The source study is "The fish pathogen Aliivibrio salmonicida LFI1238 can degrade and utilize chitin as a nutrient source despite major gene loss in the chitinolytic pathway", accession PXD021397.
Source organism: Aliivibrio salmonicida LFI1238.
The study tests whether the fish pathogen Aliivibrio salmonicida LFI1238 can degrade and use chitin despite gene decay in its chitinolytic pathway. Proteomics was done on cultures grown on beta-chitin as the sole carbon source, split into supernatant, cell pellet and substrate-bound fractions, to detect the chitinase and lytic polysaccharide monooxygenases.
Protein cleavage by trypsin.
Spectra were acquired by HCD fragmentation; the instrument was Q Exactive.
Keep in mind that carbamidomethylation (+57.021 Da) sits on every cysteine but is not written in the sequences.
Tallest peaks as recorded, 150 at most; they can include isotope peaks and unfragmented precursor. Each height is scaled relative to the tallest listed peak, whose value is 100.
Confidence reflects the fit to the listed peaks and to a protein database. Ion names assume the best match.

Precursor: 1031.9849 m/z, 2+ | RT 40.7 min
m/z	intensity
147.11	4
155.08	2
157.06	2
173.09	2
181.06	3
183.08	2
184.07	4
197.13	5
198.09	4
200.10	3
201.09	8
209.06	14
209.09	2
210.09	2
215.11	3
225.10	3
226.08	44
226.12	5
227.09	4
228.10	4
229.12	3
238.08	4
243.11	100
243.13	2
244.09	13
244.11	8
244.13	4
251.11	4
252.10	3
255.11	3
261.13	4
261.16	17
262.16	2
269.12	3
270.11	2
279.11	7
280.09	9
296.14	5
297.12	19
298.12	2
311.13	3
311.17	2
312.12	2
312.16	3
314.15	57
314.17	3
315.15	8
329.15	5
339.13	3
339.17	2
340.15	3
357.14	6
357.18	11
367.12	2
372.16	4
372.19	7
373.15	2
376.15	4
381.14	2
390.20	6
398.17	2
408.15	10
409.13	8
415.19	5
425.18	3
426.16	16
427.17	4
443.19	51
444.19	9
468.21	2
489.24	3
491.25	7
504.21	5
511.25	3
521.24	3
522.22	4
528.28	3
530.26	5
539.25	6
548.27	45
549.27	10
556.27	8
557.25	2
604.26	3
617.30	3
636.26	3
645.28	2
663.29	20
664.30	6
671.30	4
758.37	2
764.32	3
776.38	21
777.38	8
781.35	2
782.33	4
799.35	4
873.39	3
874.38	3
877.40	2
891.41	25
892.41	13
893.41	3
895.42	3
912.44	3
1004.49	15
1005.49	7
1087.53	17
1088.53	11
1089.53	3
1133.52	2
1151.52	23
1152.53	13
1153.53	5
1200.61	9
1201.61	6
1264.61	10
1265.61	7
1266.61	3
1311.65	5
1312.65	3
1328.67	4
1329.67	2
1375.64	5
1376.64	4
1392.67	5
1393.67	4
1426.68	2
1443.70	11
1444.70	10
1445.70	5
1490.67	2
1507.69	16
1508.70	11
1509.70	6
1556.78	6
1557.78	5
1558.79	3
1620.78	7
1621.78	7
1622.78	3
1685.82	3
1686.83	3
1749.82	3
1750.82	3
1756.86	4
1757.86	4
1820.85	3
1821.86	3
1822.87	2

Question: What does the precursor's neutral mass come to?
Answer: The m/z less the proton mass (1.00728), all multiplied by 2, is 2061.955 Da.

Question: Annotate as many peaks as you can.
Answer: y1 +K at 147.11, y2 +N at 261.16, y3 +E at 390.20, y4 +T at 491.25, y5 +G at 548.27, y6 +D at 663.29, y7 +L at 776.38, y8 +D at 891.41, y9 +I at 1004.49, y10 +M[+15.9949] at 1151.52, y11 +I at 1264.61, y12 +Q at 1392.67, y13 +D at 1507.69, y14 +I at 1620.78, y15 +E at 1749.82, y16 +A at 1820.85, b2 +NQ at 243.11, b3 +A at 314.15, b4 +E at 443.19, b5 +I at 556.27, b6 +D at 671.30, b7 +Q at 799.35, b8 +I at 912.44, y2-NH3 at 244.13, y3-H2O at 372.19, y5-H2O at 530.26, y6-H2O at 645.28, y7-H2O at 758.37, y8-H2O at 873.39, y8-NH3 at 874.38, y10-CH4SO at 1087.53, y10-H2O at 1133.52, y11-CH4SO at 1200.61, y12-CH4SO at 1328.67, y12-NH3 at 1375.64, y13-CH4SO at 1443.70, y13-NH3 at 1490.67, y14-CH4SO at 1556.78, y15-CH4SO at 1685.82, y16-CH4SO at 1756.86, b2-H2O at 225.10, b2-NH3 at 226.08, b3-H2O at 296.14, b3-NH3 at 297.12, b4-H2O at 425.18, b4-NH3 at 426.16, b5-NH3 at 539.25, b7-H2O at 781.35, b7-NH3 at 782.33, b8-NH3 at 895.42, a2 at 215.11, a4 at 415.19, a5 at 528.28, internal-AE-CO at 173.09, internal-AE-H2O at 183.08, internal-QA at 200.10, internal-AE at 201.09, internal-ID at 229.12, internal-EI at 243.13, internal-DQ at 244.09, internal-IM[+15.9949] at 261.13, internal-QAE-H2O at 311.13, internal-AEI at 314.17, internal-QAE at 329.15, internal-IDQ at 357.18, internal-M[+15.9949]ID at 376.15, internal-IM[+15.9949]ID at 489.24, internal-DQIM[+15.9949] at 504.21, b2-NH3 isotope at 227.09, b2 isotope at 244.11, y2 isotope at 262.16, b3-NH3 isotope at 298.12, b3 isotope at 315.15, b4-NH3 isotope at 427.17, b4 isotope at 444.19, y5 isotope at 549.27, y6 isotope at 664.30, y7 isotope at 777.38, y8 isotope at 892.41, y8 2nd isotope at 893.41, y9 isotope at 1005.49, y10-CH4SO isotope at 1088.53, y10-CH4SO 2nd isotope at 1089.53, y10 isotope at 1152.53, y10 2nd isotope at 1153.53, y11-CH4SO isotope at 1201.61, y11 isotope at 1265.61, y11 2nd isotope at 1266.61, y12-CH4SO isotope at 1329.67, y12-NH3 isotope at 1376.64, y12 isotope at 1393.67, y13-CH4SO isotope at 1444.70, y13-CH4SO 2nd isotope at 1445.70, y13 isotope at 1508.70, y13 2nd isotope at 1509.70, y14-CH4SO isotope at 1557.78, y14-CH4SO 2nd isotope at 1558.79, y14 isotope at 1621.78, y14 2nd isotope at 1622.78, y15-CH4SO isotope at 1686.83, y15 isotope at 1750.82, y16-CH4SO isotope at 1757.86, y16 isotope at 1821.86, y16 2nd isotope at 1822.87

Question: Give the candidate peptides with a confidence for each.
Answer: NQAEIDQIM[+15.9949]IDLDGTENK 99%

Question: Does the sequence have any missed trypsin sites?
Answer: None present.

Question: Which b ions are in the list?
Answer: b2, b3, b4, b5, b6, b7 and b8.

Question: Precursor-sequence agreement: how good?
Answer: By calculation the m/z is 1031.9835, which means an error of +1.3 ppm.